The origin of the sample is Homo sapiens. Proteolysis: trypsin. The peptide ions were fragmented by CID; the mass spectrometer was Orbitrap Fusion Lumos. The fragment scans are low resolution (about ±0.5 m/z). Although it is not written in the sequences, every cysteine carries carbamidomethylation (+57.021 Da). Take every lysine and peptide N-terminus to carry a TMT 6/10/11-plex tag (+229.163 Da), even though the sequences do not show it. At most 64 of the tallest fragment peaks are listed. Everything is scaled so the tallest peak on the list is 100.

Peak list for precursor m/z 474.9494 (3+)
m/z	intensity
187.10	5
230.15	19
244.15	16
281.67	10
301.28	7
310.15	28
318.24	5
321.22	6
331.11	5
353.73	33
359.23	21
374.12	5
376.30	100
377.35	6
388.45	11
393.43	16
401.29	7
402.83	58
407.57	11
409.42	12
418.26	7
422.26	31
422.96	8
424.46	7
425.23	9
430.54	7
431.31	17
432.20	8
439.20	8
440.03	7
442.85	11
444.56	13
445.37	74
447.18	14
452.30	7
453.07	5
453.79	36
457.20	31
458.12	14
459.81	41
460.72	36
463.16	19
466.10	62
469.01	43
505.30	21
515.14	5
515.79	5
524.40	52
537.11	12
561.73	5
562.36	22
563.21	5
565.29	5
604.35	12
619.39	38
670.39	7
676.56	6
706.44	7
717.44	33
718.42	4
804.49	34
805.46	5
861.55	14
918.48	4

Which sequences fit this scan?
IFNLSGGEK (99%)

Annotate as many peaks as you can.
376.30 = y1 +K, 505.30 = y2 +E, 562.36 = y3 +G, 281.67 = y3++, 619.39 = y4 +G, 310.15 = y4++, 706.44 = y5 +S, 353.73 = y5++, 604.35 = b3 +IFN, 717.44 = b4 +L, 804.49 = b5 +S, 402.83 = b5++, 861.55 = b6 +G, 431.31 = b6++, 918.48 = b7 +G, 459.81 = b7++, 524.40 = b8++ +E, 401.29 = y6-H2O++, 422.26 = b6-H2O++, 359.23 = b4++ or y1-NH3, 469.01 = precursor-H2O+++, 377.35 = y1 M+1, 563.21 = y3 M+1, 718.42 = b4 M+1, 805.46 = b5 M+1